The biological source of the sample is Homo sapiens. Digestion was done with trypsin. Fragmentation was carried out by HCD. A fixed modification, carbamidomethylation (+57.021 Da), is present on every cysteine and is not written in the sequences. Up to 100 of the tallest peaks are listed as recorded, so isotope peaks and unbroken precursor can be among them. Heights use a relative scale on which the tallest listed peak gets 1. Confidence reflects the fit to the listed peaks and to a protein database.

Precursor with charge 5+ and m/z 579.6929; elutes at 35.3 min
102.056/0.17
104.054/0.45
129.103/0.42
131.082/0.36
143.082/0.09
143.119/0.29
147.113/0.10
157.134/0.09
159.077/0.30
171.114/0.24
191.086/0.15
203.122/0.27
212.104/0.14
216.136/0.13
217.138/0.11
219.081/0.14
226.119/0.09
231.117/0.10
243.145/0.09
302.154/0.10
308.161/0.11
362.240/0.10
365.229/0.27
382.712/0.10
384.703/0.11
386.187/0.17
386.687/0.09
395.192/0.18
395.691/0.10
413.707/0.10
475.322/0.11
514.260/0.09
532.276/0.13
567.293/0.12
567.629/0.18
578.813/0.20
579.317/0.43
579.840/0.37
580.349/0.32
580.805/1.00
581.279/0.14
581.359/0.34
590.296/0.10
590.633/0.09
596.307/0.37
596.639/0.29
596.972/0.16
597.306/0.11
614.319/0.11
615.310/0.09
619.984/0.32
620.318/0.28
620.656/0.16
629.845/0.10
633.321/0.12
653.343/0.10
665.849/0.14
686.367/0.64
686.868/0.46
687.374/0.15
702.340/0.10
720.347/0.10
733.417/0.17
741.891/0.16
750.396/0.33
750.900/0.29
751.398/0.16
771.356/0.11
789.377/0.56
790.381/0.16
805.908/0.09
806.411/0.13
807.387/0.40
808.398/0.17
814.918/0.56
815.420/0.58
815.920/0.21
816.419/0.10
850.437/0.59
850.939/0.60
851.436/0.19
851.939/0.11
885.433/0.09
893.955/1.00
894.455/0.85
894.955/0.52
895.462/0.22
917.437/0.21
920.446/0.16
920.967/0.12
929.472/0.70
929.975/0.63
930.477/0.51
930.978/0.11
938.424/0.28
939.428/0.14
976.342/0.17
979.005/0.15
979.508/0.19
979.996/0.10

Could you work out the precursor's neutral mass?
Subtract 1.00728 from the m/z and multiply the result by 5: 2893.428 Da.

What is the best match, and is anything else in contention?
1. NKTSTTSSMVASAEQPRGNVDEELSKK, firm, 99%

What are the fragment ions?
893.955 y16++; 894.455 y16++ isotope; 929.472 y17++; 686.367 y12++; 929.975 y17++ isotope; 850.939 y15++ isotope; 850.437 y15++; 815.420 y14++ isotope; 814.918 y14++; 789.377 b8-H2O; 894.955 y16++ 2nd isotope; 930.477 y17++ 2nd isotope; 686.868 y12++ isotope; 104.054 imm(M); 129.103 y1-H2O; 807.387 b8; 596.307 y16+++; 131.082 internal-AS-CO; 750.396 y13++; 619.984 y17+++; 159.077 internal-AS; 143.119 internal-VA-CO; 596.639 y16+++ isotope; 750.900 y13++ isotope; 620.318 y17+++ isotope; 938.424 b9; 203.122 internal-MV-CO; 171.114 internal-VA; 895.462 y16++ 3rd isotope; 917.437 b18++; 815.920 y14++ 2nd isotope; 979.508 y18++ isotope; 851.436 y15++ 2nd isotope; 395.192 b8-H2O++; 567.629 y15+++ isotope; 808.398 b8 isotope; 102.056 imm(E); 733.417 y6; 751.398 y13++ 2nd isotope; 620.656 y17+++ 2nd isotope; 790.381 b8-H2O isotope; 596.972 y16+++ 2nd isotope; 741.891 y13-NH3++; 191.086 internal-SM-CO; 979.005 y18++; 687.374 y12++ 2nd isotope; 939.428 b9 isotope; 219.081 internal-SM; 806.411 y14-NH3++; 532.276 b5; 216.136 internal-SK; 567.293 y15+++; 633.321 b6; 920.967 y17-NH3++; 851.939 y15++ 3rd isotope; 930.978 y17++ 3rd isotope; 597.306 y16+++ 3rd isotope; 308.161 b6-H2O++; 475.322 y4; 395.691 b8-H2O++ isotope; 702.340 b7-H2O; 362.240 y3; 816.419 y14++ 3rd isotope; 720.347 b7; 302.154 internal-MVA; 231.117 internal-MV; 147.113 y1; 805.908 y14-H2O++; 243.145 b2; 885.433 y16-NH3++; 615.310 b6-H2O; 226.119 b2-NH3; 514.260 b5-H2O

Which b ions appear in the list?
b2, b5, b6, b7, b8, b9 and b18.

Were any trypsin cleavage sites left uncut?
The sequence shows 3: after K2, R17 and K26.